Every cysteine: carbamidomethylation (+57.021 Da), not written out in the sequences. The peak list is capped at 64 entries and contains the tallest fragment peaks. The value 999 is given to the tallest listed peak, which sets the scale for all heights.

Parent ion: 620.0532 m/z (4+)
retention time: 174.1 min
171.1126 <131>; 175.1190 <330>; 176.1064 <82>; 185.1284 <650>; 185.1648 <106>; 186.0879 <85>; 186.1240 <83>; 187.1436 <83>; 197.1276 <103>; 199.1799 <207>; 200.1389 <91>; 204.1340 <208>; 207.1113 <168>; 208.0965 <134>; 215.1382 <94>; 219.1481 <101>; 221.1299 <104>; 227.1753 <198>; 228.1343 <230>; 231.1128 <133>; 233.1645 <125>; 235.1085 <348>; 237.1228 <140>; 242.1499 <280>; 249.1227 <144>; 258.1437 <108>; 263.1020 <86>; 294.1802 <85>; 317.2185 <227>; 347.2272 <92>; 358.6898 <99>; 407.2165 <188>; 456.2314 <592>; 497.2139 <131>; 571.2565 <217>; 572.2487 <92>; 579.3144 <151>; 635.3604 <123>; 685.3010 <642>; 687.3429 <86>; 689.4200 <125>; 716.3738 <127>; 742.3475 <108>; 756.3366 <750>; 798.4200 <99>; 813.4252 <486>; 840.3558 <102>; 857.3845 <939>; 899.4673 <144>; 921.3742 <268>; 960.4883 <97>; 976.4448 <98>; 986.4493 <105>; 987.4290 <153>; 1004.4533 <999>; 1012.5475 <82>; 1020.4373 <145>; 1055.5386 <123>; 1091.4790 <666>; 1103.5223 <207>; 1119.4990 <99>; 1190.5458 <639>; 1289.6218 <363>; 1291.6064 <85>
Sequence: ALGLSAFHEYADVVFTANDSGHR
Match probability: 0.90
Monoisotopic mass: 2476.1771 Da
Mass error: +2.6 ppm
Share of listed intensity explained: 50%
Bonds covered: 10 of 22
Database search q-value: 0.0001
Observed mass: 2476.184 Da
Stretches of unproven order: A1-L2, L4-V13, S20-H22
Assignments:
175.1190  y1
456.2314  y4
571.2565  y5
685.3010  y6
756.3366  y7
857.3845  y8
1004.4533  y9
1103.5223  y10
185.1284  b2
242.1499  b3
840.3558  y8-NH3
986.4493  y9-H2O
987.4290  y9-NH3
171.1126  internal LG
186.0879  internal AN
207.1113  internal YA-CO
221.1299  internal FT-CO
231.1128  internal FT-H2O
235.1085  internal YA
249.1227  internal FT
258.1437  internal GLS

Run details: organism=Taeniopygia guttata. Conditions of this sample: run type: fraction series; extract: RIPA buffer protein extract, SDS-PAGE in-gel tryptic digest. The digestion used trypsin. Peptides were fragmented with HCD and the spectra were recorded on Q Exactive.